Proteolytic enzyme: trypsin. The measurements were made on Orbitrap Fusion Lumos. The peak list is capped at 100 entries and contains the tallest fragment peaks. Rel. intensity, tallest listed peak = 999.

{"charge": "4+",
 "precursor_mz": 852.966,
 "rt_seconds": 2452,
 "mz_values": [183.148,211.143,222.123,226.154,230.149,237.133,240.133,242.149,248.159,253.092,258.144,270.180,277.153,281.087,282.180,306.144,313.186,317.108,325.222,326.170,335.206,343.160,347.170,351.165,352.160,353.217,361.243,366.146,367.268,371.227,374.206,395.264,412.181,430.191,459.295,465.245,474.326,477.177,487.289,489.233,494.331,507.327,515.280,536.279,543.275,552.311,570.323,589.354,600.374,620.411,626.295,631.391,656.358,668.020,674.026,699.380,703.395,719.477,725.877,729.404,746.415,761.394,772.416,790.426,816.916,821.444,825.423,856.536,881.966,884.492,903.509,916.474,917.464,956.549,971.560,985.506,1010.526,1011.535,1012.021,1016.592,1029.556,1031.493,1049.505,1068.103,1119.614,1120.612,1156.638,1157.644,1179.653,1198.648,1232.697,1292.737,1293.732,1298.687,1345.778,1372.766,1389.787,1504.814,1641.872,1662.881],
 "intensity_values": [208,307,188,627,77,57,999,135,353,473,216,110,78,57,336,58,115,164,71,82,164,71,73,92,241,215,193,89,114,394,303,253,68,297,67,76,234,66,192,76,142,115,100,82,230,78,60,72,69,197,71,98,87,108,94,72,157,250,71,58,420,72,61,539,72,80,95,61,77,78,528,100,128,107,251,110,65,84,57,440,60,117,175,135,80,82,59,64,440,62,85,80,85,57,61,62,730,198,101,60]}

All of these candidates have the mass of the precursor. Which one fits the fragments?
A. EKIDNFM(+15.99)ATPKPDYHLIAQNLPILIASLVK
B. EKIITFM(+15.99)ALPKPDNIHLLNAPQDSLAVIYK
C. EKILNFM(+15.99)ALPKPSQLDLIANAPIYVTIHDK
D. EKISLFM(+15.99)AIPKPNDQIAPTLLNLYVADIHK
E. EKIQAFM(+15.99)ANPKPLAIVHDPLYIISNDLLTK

Option E.

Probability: 99%
Peak assignments: b2-H2O = 240.13, y12 = 1389.79, internal-PK = 226.15, y7 = 790.43, y8 = 903.51, internal-HD = 253.09, y9 = 1016.59, y10 = 1179.65, b3 = 371.23, y2 = 248.16, internal-PLA = 282.18, internal-PL = 211.14, internal-PLY = 374.21, internal-ISND = 430.19, internal-PLAI = 395.26, internal-VHD = 352.16, y4 = 474.33, b2 = 258.14, b3-H2O = 353.22, internal-PL-CO = 183.15, y13 = 1504.81, internal-PKPLAI = 620.41, y3 = 361.24, internal-PLYI = 487.29, b9 = 1049.51, internal-SND = 317.11, y6 = 703.40, internal-PLAIV = 494.33, y19^2+ = 1068.10, internal-IQ = 242.15, b9-H2O = 1031.49, internal-PKPLA = 507.33, internal-IQA = 313.19, b9-CH4SO = 985.51, y14 = 1641.87, internal-PLAIVH = 631.39, b18^3+ = 674.03, internal-AFM(+15.99) = 366.15, y11 isotope = 1293.73, internal-DPL = 326.17, y11 = 1292.74, y14^2+ = 821.44, b16^2+ = 884.49, b5-NH3^2+ = 277.15, b5-H2O = 552.31, a2 = 230.15, internal-IVHD = 465.25, internal-DPLY = 489.23, internal-QAF = 347.17, b6-H2O = 699.38, y5 = 589.35, internal-NDL = 343.16, internal-PLYII = 600.37, b18^2+ = 1010.53, y12-NH3 = 1372.77, y7-H2O = 772.42, b5 = 570.32, internal-VH = 237.13